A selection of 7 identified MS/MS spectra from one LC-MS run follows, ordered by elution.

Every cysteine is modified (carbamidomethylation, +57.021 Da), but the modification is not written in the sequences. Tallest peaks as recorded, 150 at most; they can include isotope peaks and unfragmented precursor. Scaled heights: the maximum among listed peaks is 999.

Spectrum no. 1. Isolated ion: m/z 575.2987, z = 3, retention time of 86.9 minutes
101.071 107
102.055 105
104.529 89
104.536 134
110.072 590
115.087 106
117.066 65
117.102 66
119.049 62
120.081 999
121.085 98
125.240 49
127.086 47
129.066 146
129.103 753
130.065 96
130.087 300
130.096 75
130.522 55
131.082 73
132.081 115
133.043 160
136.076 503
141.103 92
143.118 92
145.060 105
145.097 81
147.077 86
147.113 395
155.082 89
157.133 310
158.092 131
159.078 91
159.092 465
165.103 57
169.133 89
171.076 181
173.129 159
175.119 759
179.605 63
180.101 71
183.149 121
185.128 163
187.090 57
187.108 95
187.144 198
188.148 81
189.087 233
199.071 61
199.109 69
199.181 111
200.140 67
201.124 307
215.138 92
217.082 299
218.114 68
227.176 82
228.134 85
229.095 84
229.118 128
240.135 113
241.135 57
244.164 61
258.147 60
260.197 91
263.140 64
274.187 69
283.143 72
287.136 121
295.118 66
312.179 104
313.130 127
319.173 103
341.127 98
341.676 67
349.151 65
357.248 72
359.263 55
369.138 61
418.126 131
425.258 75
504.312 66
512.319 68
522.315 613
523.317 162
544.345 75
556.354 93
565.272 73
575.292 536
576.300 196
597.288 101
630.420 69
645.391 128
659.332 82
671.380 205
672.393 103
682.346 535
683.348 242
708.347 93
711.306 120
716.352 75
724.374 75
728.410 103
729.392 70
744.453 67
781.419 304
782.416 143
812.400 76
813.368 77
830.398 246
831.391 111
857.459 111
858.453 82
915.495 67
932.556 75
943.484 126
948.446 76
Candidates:
1. GSLKDTGGNIVCPLHR | 90%
PTMs: only the fixed ones
Annotated peaks: y(1) (175.119), y(4) (522.315), immonium H (110.072), y(5) (682.346), y(6) (781.419), b(9) (830.398), y(5) isotope (683.348), y(4) isotope (523.317), immonium C(cam) (133.043), y(6) isotope (782.416), y(1)-17 (158.092), b(10) (943.484), b(3)-18 (240.135), b(2) (145.060), y(2) (312.179), int(GGN) (229.095), b(7) (659.332), b(9)-17 (813.368), b(9)-18 (812.400), y(3) (425.258), b(8) (716.352), a(10) (915.495), y(5)^2 (341.676), a(2) (117.066), b(3) (258.147)

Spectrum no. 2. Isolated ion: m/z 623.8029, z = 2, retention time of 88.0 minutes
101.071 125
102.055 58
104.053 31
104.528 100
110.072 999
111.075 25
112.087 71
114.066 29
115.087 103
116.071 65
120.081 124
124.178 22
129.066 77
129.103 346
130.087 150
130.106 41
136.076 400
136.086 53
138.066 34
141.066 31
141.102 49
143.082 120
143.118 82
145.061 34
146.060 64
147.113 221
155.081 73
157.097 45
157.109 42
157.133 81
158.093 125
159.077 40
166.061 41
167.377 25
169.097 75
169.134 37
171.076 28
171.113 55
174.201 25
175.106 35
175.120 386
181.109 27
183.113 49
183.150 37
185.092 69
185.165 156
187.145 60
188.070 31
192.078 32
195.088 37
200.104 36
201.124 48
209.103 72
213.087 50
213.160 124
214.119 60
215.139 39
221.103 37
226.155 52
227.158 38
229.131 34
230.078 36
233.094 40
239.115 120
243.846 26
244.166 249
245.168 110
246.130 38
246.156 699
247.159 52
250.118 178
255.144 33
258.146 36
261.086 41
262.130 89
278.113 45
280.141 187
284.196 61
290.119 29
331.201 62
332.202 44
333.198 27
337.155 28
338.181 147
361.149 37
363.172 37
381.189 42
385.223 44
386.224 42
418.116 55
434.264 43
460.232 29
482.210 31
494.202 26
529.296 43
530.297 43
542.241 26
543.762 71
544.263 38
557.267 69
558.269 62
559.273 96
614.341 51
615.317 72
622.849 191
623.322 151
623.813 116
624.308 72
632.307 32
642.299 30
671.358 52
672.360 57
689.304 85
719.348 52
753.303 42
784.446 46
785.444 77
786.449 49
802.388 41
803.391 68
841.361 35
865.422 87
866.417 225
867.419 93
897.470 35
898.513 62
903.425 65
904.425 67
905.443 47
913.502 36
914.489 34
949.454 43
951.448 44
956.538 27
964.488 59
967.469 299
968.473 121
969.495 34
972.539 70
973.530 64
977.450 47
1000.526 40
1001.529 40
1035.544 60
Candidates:
1. AAHTFNMLDAR | 99%
PTMs: none
Annotated peaks: immonium H (110.072), y(2) (246.156), y(1) (175.120), y(8) (967.469), y(7) (866.417), b(3) (280.141), y(1)-17 (158.093), immonium F (120.081), y(8) isotope (968.473), b(2) (143.082), a(2) (115.087), y(7) isotope (867.419), b(3)-18 (262.130), immonium R-17 (112.087), y(9)-18^2 (543.762), y(6) (719.348), y(2) isotope (247.159), y(8)-18 (949.454), y(1)-18 (157.109), b(4) (381.189), y(9)-18^2 isotope (544.263), y(2)-17 (229.131), immonium M (104.053), b(6) (642.299), immonium H isotope (111.075)

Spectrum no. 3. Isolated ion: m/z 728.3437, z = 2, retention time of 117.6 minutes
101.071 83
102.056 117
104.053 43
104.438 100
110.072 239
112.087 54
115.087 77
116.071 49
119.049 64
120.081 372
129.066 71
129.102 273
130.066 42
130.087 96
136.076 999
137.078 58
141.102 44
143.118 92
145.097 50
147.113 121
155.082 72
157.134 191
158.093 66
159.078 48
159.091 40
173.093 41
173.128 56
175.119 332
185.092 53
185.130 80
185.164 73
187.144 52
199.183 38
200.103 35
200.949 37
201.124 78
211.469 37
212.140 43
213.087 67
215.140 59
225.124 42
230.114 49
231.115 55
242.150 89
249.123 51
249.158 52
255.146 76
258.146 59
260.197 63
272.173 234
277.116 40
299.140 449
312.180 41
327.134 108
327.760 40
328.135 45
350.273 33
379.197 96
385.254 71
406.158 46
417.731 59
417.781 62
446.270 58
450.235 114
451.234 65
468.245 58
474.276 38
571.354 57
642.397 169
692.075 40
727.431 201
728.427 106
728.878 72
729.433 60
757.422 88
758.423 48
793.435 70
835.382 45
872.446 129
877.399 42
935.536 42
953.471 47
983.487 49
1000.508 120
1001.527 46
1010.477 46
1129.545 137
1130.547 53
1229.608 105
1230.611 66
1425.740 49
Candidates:
1. YYEQDDASVLPR | 99%
PTMs: none
Annotated peaks: immonium Y (136.076), a(2) (299.140), y(1) (175.119), y(2) (272.173), y(6) (642.397), y(10) (1129.545), y(8) (872.446), y(9) (1000.508), immonium E (102.056), b(2) (327.134), y(7) (757.422), immonium Q (101.071), y(2)-17 (255.146), y(3) (385.254), y(1)-17 (158.093), int(ASV) (258.146), immonium Y isotope (137.078), y(5) (571.354), immonium R-17 (112.087), y(10) isotope (1130.547), y(9)-17 (983.487), y(7) isotope (758.423), b(2) isotope (328.135)

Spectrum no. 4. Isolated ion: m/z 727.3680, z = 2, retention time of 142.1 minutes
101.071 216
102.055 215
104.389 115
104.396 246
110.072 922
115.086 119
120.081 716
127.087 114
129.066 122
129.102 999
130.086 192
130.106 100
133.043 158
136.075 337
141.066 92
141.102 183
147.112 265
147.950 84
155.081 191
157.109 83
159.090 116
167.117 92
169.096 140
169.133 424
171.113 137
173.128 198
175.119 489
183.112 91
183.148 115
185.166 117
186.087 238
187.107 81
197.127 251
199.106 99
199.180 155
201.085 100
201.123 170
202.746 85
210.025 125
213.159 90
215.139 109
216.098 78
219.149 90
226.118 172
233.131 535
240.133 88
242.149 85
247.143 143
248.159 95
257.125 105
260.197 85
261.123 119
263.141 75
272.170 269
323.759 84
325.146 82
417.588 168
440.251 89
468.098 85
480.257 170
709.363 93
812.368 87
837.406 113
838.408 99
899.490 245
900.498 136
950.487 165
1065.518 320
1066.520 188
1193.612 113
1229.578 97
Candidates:
1. M[Oxidation]IKDLEIDAFSR | 99%
PTMs: oxidation on M1
Annotated peaks: immonium F (120.081), a(2) (233.131), y(1) (175.119), y(9) (1065.518), b(2)-64 (197.127), immonium E (102.055), y(9) isotope (1066.520), y(4) (480.257), y(8) (950.487), b(2) (261.123), y(7) (837.406), y(10) (1193.612), y(7) isotope (838.408), b(4)-64 (440.251), y(1)-18 (157.109)

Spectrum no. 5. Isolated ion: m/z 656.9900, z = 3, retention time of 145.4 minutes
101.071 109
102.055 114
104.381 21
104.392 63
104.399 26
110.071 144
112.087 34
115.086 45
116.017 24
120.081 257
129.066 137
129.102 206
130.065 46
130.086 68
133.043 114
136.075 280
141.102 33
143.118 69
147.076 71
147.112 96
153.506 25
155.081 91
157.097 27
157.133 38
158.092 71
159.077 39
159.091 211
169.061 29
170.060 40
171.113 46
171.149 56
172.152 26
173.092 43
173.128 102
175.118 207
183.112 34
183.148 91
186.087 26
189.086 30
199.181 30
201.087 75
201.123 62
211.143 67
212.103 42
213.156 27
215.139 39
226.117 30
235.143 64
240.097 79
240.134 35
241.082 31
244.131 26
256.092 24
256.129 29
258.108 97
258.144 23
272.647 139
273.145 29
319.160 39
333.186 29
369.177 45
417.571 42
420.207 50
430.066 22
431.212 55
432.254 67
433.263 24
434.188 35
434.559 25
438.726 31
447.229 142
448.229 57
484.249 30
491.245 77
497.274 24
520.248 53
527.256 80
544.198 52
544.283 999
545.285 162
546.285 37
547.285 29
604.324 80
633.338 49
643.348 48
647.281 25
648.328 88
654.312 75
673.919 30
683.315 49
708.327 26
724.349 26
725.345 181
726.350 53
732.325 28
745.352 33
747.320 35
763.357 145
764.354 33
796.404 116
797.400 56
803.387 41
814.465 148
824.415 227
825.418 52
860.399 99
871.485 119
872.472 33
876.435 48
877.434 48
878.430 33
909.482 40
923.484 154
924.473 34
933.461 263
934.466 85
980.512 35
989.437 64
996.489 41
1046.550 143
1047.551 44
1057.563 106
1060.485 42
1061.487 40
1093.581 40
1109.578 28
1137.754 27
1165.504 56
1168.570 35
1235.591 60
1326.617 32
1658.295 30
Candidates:
1. LPGVEHYLAEGCVPGGTGR | 99%
PTMs: only the fixed ones
Annotated peaks: y(6) (544.283), immonium Y (136.075), y(1) (175.118), y(6) isotope (545.285), immonium H (110.071), y(5) (447.229), y(6)^2 (272.647), b(7) (796.404), immonium C(cam) (133.043), immonium E (102.055), y(9) (860.399), int(AEG) (258.108), a(2) (183.148), y(6)-17 (527.256), int(AEG-18) (240.097), y(1)-17 (158.092), b(2) (211.143), y(10) (989.437), y(5) isotope (448.229), int(PGVEH) (520.248), b(6) (633.338), int(PGVEHY) (683.315), y(7) (643.348), int(PGG) (212.103), y(11) (1060.485), y(8) (803.387), y(11) isotope (1061.487), b(8) (909.482), y(6) 2nd isotope (546.285), b(9) (980.512), immonium R-17 (112.087), b(12) (1326.617), y(6)^2 isotope (273.145), y(3) (333.186), b(10) (1109.578)

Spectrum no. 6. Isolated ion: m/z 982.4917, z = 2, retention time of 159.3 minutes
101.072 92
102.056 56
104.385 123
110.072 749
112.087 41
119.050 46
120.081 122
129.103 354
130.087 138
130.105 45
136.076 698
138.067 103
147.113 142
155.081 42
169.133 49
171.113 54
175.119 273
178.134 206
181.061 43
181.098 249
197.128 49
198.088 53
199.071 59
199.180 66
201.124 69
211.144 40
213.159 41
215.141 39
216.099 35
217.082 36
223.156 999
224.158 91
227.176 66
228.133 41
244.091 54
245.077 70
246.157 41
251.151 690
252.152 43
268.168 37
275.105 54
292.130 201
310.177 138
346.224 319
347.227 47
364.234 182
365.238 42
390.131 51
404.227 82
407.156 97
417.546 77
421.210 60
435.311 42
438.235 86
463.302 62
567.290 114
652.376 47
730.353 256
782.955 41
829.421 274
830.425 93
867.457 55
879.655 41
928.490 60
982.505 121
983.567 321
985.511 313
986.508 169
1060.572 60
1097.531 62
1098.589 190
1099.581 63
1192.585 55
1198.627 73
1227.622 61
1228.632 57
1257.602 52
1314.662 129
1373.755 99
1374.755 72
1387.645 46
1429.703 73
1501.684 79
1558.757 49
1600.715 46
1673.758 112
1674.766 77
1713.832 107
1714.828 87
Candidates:
1. HILVDEFQDTNTLQYK | 99%
PTMs: none
Annotated peaks: a(2) (223.156), immonium H (110.072), immonium Y (136.076), b(2) (251.151), y(1)-18 (129.103), b(3)-18 (346.224), b(3) (364.234), y(1) (147.113), y(2) (310.177), y(1)-17 (130.087), immonium F (120.081), y(14) (1713.832), immonium Q (101.072), a(2) isotope (224.158), y(14) isotope (1714.828), y(3) (438.235), y(12) (1501.684), int(DE) (245.077), int(IL-28) (199.180), int(IL) (227.176), b(4) (463.302), b(9) (1097.531), y(3)-17 (421.210), int(DT-18) (199.071), immonium E (102.056), y(7) (867.457), int(QD) (244.091), int(TN-18) (198.088), y(10) (1257.602), int(TL-18) (197.128), b(3)-18 isotope (347.227), y(1)-18 isotope (130.105), b(2) isotope (252.152), b(3) isotope (365.238), a(4) (435.311), int(LV) (213.159), int(TL) (215.141), int(DT) (217.082), int(TN) (216.099)
Likely also present: YQDEDSELGVVYYQTR [z=2] - y(1) (175.119), b(2) (292.130), y(3) (404.227), b(3) (407.156), y(4) (567.290), y(5) (730.353), y(6) (829.421), y(7) (928.490), y(8) (985.511), y(9) (1098.589), y(11) (1314.662), y(12) (1429.703), y(14) (1673.758)

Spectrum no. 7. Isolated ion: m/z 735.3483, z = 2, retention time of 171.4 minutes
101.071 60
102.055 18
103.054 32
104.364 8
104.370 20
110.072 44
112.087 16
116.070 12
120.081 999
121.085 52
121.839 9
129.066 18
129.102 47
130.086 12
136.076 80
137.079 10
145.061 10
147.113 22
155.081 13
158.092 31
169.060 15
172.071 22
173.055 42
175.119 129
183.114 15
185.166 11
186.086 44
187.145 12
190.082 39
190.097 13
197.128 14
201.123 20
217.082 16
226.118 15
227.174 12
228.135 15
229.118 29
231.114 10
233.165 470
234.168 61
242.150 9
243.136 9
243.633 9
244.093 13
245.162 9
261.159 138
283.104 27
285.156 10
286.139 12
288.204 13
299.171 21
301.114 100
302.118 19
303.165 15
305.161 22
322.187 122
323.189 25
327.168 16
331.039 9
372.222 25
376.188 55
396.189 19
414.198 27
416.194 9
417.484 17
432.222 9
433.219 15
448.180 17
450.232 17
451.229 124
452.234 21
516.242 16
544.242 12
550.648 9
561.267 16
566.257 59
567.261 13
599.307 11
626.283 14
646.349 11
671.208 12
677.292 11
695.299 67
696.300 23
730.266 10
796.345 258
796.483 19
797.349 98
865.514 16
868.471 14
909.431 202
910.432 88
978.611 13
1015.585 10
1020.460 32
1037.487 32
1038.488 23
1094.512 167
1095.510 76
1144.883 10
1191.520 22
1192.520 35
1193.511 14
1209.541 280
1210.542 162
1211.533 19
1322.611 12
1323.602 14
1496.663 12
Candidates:
1. FLDGQLTEDEFR | 99%
PTMs: none
Annotated peaks: immonium F (120.081), a(2) (233.165), y(10) (1209.541), y(6) (796.345), y(7) (909.431), y(9) (1094.512), y(10) isotope (1210.542), b(2) (261.159), y(1) (175.119), y(3) (451.229), y(2) (322.187), int(DGQ) (301.114), y(6) isotope (797.349), y(7) isotope (910.432), y(9) isotope (1095.510), y(5) (695.299), a(2) isotope (234.168), immonium Q (101.071), y(4) (566.257), b(3) (376.188), immonium F isotope (121.085), int(GQ) (186.086), int(DG) (173.055), y(10)-17 (1192.520), y(8) (1037.487), y(8)-17 (1020.460), y(1)-17 (158.092), int(LD) (229.118), int(LDGQ) (414.198), y(2) isotope (323.189), y(5) isotope (696.300), y(8) isotope (1038.488), y(10)-18 (1191.520), y(2)-17 (305.161), int(GQL) (299.171), y(3) isotope (452.234), int(LD-28) (201.123), int(DGQ) isotope (302.118), immonium E (102.055), b(5) (561.267), immonium R-17 (112.087), y(3)-18 (433.219), y(4) isotope (567.261), b(5)-17 (544.242), y(11) (1322.611), int(LDG) (286.139), y(5)-18 (677.292), int(DG-28) (145.061), int(QL) (242.150)

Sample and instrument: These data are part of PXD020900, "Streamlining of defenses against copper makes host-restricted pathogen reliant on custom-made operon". Source organism: Bordetella bronchiseptica. The study examines how Bordetella species cope with copper excess. Bacteria grown in Stainer-Scholte medium with or without 2 mM CuSO4 were analysed by shotgun proteomics of soluble and insoluble fractions to find copper-induced proteins. Recorded for this sample: material: cells; medium: Stainer-Scholte medium. The peptides come from proteins digested with trypsin. Which instrument? Q Exactive.